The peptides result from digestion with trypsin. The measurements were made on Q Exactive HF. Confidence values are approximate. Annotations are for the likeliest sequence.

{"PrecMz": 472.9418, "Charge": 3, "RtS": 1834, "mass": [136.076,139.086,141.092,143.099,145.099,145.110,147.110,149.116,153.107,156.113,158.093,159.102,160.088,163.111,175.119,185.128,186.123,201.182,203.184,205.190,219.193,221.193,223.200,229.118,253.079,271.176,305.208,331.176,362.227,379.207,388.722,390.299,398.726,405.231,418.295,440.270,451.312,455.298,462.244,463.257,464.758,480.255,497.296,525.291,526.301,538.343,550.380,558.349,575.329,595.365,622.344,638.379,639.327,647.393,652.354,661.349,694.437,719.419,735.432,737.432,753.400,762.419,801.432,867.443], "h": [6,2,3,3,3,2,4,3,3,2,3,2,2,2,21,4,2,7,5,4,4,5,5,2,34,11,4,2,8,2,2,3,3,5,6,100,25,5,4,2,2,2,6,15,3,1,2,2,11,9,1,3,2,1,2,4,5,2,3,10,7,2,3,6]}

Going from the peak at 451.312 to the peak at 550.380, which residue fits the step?
The gap equals 99.068 and corresponds to valine (V), which has a residue mass of 99.068.

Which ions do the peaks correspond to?
  451.312 y1
  525.291 b2
  362.227 b1
  753.400 b4
  136.076 immonium Y
  497.296 a2
  867.443 b5
  305.208 cleaved tag
  638.379 b3
  550.380 y2
  762.419 y4-NH3
  647.393 y3-NH3

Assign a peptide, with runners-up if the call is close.
(+304.21)-GYLDNVK(+304.21) (fairly high, 90%)

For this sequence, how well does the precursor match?
The m/z should be 472.9484 in theory, so the error is -14.0 ppm.